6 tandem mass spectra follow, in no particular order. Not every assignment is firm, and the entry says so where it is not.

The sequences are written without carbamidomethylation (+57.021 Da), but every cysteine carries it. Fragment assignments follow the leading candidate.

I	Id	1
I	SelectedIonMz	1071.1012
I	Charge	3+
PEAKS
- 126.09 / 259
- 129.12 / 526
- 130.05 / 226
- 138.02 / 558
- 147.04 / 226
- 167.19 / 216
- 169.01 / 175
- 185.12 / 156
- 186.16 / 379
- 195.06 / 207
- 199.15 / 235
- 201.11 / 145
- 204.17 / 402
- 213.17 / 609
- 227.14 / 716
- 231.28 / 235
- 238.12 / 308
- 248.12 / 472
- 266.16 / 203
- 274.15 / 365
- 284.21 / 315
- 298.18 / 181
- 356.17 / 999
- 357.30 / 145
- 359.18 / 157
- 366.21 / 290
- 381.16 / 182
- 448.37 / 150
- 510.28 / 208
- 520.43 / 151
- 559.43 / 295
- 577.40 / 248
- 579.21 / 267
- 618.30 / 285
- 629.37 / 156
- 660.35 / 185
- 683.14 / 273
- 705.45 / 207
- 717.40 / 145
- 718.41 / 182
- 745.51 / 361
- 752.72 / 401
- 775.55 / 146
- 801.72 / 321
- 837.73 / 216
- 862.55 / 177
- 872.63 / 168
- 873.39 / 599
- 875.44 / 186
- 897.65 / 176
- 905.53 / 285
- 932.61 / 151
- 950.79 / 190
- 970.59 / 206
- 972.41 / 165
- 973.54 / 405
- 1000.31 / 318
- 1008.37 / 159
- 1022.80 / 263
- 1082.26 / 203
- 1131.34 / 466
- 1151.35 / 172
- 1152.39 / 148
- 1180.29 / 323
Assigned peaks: 147.04 is y1, 248.12 is y2, 448.37 is y4, 577.40 is y5, 705.45 is y6, 873.39 is y8, 745.51 is y20+++, 129.12 is y1-H2O, 359.18 is y3-H2O, 717.40 is y13-H3PO4++, 213.17 is b2-H2O, 284.21 is b3-H2O, 381.16 is b4-H2O, 510.28 is b5-H2O, 875.44 is b17-H3PO4++, 274.15 is a3, 801.72 is y14++ or y15-H3PO4++
Ranking:
* ETAPEEPGS[Phospho]PAKS[Phospho]APAS[Phospho]PVQS[Phospho]PAKEAETK: likely
* ET[Phospho]APEEPGS[Phospho]PAKSAPAS[Phospho]PVQS[Phospho]PAKEAETK: unlikely
The fragments leave the site open.

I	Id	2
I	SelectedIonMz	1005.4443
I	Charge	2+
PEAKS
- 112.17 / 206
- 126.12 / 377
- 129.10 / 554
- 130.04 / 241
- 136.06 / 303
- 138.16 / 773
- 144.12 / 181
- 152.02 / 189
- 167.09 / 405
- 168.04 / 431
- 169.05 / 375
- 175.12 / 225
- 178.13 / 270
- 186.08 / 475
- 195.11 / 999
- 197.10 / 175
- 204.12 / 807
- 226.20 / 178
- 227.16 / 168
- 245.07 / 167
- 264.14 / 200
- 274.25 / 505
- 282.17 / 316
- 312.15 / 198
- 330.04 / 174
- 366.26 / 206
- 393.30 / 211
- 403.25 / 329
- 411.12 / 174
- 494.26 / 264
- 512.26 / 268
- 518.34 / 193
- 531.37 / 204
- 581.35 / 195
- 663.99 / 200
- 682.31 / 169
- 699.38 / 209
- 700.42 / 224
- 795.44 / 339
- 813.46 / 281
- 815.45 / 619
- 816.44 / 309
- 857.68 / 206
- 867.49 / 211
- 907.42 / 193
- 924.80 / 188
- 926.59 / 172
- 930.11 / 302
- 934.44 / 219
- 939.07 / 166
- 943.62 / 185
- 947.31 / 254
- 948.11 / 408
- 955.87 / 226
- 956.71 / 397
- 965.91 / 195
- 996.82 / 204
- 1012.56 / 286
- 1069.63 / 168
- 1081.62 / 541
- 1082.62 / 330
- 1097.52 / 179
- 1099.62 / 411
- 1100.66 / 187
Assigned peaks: 175.12 is y1, 274.25 is y2, 403.25 is y3, 518.34 is y4, 815.45 is y7, 943.62 is y8, 195.11 is b2, 282.17 is b3, 411.12 is b4, 512.26 is b5, 813.46 is b8, 1012.56 is y9-H3PO4, 1099.62 is y10-H3PO4, 264.14 is b3-H2O, 494.26 is b5-H2O, 581.35 is b6-H2O, 682.31 is b7-H2O, 795.44 is b8-H2O, 1097.52 is b11-H3PO4, 167.09 is a2, 700.42 is b7 or y6-H2O, 956.71 is prec-H3PO4++, 816.44 is y7 isotope, 1100.66 is y10-H3PO4 isotope
Ranking:
* GHSETSTLSS[Phospho]QPSIDEVR: possible
* GHSETSTLS[Phospho]SQPSIDEVR: unlikely
The fragments leave the site open.

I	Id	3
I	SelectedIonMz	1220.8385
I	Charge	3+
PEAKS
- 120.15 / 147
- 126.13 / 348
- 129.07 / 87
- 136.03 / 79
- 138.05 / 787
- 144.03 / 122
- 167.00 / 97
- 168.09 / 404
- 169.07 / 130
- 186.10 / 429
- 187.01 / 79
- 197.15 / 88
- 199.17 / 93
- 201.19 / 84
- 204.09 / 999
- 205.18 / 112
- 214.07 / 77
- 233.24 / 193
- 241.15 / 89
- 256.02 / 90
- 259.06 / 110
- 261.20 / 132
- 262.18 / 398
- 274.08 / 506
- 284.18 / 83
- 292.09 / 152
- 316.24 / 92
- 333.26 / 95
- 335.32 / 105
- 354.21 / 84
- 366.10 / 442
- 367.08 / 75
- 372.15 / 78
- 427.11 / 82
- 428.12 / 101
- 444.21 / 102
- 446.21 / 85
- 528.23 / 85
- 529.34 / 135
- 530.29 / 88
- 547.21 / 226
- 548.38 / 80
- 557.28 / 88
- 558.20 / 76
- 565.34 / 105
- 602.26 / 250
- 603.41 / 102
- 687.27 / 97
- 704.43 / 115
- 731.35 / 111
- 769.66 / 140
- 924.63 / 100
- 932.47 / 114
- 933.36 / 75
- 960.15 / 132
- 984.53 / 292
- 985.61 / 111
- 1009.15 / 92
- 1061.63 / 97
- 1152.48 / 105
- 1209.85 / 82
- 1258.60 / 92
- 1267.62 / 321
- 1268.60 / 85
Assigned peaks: no ion series assigned
Ranking: no confident match

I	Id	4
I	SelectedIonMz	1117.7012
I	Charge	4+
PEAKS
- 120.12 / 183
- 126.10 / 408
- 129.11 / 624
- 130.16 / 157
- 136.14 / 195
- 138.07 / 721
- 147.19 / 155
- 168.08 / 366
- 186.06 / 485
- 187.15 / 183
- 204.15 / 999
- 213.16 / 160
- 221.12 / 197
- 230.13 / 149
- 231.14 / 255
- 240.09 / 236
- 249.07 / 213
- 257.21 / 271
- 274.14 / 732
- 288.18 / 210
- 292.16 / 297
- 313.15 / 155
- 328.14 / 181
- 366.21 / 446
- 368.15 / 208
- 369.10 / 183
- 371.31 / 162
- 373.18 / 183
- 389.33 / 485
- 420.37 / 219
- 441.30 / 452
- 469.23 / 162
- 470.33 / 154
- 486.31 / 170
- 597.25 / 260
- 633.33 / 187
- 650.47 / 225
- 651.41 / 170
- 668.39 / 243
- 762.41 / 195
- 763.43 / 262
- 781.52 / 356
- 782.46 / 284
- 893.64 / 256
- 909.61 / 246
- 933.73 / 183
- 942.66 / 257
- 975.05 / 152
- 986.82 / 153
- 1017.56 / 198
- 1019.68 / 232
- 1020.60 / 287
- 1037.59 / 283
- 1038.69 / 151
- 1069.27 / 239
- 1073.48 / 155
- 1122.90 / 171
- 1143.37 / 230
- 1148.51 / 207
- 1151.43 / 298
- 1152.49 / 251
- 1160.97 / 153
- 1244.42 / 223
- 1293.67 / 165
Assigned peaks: no ion series assigned
Ranking: no peptide assigned

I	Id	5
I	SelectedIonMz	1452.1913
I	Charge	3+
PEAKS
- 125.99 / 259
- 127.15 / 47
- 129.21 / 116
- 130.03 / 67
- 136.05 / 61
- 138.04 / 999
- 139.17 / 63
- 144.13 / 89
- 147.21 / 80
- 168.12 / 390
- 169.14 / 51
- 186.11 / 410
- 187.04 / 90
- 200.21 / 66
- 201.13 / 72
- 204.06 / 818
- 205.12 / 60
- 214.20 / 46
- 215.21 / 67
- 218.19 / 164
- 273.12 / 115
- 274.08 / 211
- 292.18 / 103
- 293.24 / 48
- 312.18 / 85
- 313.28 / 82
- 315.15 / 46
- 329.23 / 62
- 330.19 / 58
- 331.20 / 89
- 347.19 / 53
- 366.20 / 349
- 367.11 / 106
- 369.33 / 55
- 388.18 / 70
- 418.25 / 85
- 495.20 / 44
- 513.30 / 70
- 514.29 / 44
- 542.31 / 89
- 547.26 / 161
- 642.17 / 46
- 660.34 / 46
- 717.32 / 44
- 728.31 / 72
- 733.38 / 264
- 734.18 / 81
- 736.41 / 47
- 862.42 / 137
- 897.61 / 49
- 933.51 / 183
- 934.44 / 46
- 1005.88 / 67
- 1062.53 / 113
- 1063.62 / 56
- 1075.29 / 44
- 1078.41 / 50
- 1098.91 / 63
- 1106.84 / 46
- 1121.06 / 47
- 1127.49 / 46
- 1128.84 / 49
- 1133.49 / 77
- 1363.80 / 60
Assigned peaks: no ion series assigned
Ranking: unassigned

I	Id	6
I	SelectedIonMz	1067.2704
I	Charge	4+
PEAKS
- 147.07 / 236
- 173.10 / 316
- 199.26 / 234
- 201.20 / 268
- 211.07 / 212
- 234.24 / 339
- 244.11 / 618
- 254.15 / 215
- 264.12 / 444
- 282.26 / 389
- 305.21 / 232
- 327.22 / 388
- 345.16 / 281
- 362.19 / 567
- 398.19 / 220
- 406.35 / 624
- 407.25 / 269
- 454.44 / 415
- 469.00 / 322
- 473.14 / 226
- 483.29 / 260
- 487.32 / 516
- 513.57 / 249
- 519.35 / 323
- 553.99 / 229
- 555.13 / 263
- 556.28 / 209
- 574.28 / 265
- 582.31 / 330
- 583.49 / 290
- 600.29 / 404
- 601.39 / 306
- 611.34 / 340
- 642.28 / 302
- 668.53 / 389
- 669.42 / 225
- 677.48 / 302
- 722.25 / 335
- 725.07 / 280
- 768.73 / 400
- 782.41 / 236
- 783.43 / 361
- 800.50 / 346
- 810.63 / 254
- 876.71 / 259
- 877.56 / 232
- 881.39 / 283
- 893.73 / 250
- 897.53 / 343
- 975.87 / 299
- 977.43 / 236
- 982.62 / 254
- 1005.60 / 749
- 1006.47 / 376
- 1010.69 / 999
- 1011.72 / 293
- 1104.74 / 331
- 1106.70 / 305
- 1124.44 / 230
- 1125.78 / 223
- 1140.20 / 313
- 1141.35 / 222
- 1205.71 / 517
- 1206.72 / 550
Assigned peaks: no ion series assigned
Ranking: unknown

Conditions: The sample was sourced from Homo sapiens. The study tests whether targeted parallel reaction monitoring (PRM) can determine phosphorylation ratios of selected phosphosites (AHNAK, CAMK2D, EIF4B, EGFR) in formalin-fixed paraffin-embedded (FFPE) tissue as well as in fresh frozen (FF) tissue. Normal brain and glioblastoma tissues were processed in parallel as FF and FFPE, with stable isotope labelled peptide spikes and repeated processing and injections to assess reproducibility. Spectra from Orbitrap Fusion Lumos. Fragment tolerance: 0.5 m/z.